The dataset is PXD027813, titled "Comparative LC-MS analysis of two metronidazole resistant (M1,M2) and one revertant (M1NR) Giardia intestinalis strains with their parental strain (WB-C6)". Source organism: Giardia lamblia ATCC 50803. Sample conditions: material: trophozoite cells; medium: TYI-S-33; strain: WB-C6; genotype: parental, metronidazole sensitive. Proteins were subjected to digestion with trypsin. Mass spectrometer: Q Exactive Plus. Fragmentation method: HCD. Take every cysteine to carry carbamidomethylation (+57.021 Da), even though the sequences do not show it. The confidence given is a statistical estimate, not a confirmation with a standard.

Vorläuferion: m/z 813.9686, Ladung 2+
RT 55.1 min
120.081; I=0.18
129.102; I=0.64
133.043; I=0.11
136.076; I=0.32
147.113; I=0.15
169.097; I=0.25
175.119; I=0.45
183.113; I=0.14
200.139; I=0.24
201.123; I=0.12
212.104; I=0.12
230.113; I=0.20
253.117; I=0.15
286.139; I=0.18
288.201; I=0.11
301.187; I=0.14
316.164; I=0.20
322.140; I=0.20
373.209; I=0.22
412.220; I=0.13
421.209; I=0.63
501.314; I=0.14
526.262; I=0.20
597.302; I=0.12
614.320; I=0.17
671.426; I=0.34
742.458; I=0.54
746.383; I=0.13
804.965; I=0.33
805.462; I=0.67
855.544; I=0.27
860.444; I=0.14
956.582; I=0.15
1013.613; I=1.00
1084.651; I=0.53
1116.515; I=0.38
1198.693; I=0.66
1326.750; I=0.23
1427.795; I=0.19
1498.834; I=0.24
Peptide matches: {"KATQNAGTIAGLNVLR": 0.99}
Modified residues: none
Chemical formula: C69H123N23O22
Mass error: +0.8 ppm
Share of listed intensity explained: 65%
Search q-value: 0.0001
Protein match: Cytosolic heat shock protein 70 (GL50803_0088765, A8BCR6)
Position in protein: 157-172
Stretches of unproven order: G11-L12, N13-V14
Fragment assignments:
y1	175.119
y2	288.201
y4	501.314
y6	671.426
y7	742.458
y8	855.544
y9	956.582
y10	1013.613
y11	1084.651
y12	1198.693
y13	1326.750
y14	1427.795
y15	1498.834
b2	200.139
b3	301.187
b6	614.320
b2-NH3	183.113
b4-NH3	412.220
b5-NH3	526.262
b6-NH3	597.302
parent-H2O^2+	804.965
parent-NH3^2+	805.462
internal-TQ-H2O	212.104
internal-TQ	230.113